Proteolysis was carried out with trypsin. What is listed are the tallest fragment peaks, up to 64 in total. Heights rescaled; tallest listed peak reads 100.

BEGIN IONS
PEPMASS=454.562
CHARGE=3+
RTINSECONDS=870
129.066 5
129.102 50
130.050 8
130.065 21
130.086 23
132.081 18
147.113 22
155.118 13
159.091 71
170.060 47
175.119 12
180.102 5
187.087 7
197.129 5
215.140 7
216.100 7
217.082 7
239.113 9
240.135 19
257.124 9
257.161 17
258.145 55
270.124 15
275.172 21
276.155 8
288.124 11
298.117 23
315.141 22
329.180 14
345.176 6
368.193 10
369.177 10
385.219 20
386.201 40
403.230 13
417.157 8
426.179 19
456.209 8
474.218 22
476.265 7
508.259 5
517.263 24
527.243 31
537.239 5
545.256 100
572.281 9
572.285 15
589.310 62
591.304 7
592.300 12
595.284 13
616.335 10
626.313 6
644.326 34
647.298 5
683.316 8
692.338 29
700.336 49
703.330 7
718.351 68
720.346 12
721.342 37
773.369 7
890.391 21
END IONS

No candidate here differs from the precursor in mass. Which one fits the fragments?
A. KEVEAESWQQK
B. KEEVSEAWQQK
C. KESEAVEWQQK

Best fit: C

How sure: almost certain
Explained peaks:
y1-H2O 129.102
y1-NH3 130.086
y1 147.113
imm. W 159.091
internal ES 217.082
b2-H2O 240.135
internal QQ 257.124
y2-H2O 257.161
b2 258.145
y2 275.172
b3 345.176
y3-H2O 385.219
y3-NH3 386.201
y3 403.230
b4-H2O 456.209
b4 474.218
a5 517.263
b5-H2O 527.243
b5 545.256
y4-NH3 572.281
y4 589.310
b6-H2O 626.313
b6 644.326
y5-H2O 700.336
y5 718.351
b7 773.369